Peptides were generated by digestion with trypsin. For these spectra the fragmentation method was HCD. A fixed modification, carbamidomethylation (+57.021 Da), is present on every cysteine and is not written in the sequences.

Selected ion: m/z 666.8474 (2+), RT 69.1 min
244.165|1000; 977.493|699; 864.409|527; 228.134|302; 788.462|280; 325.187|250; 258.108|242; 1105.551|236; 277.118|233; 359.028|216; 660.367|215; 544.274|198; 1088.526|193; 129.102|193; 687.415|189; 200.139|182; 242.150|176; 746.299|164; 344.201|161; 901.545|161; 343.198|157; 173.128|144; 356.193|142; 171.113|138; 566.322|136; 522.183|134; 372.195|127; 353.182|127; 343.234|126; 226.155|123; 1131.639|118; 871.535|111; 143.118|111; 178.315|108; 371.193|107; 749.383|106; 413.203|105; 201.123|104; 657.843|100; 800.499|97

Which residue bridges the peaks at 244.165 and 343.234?
Peak-to-peak difference 99.069; matches valine (V), residue mass 99.068.

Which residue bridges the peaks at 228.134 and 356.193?
Subtraction gives 128.059, which matches the residue mass of glutamine (Q) (128.059).

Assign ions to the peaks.
- y1-H2O, 129.10
- GI-CO internal, 143.12
- GI internal, 171.11
- a3, 200.14
- y2-H2O, 226.16
- b3, 228.13
- IQ internal, 242.15
- y2, 244.17
- y3, 343.23
- b4, 356.19
- DENY internal, 522.18
- y9-H2O++, 544.27
- p-H2O++, 657.84
- y6, 749.38
- y7, 864.41
- y8, 977.49
- y9-NH3, 1088.53
- y9, 1105.55

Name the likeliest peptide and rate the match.
GGIQLDENYVPK
Chance of being right: 90%

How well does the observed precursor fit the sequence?
We calculate m/z 666.8433, so the error is +6.1 ppm.

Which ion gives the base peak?
The ion y2 gives the peak at m/z 244.165; it corresponds to the last 2 residues (PK), charge 1+.

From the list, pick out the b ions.
b3 and b4.